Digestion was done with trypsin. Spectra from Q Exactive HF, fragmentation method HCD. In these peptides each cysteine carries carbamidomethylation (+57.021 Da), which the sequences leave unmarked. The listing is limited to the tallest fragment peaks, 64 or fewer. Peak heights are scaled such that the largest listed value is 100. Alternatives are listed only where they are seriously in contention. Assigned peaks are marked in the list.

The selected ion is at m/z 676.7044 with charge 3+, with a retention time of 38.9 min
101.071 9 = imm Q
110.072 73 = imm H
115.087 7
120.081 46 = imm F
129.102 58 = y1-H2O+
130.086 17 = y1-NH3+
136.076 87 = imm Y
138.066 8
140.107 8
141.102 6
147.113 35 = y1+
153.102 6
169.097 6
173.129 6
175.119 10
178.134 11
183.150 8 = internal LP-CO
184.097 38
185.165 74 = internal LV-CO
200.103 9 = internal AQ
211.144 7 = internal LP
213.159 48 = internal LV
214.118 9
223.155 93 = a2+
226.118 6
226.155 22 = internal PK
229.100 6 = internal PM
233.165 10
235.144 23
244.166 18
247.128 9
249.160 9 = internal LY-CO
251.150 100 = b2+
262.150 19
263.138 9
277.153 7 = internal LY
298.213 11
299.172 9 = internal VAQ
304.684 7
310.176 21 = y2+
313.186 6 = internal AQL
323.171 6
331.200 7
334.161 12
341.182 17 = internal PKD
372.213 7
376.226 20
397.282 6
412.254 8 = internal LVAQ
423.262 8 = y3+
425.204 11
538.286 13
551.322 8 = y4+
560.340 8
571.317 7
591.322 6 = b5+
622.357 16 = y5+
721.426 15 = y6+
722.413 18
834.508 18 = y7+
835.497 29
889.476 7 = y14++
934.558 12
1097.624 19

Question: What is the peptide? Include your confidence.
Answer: HLPKDPMFK[Succinyl]LVAQLYK - near certain, 98%

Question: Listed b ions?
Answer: b2 and b5.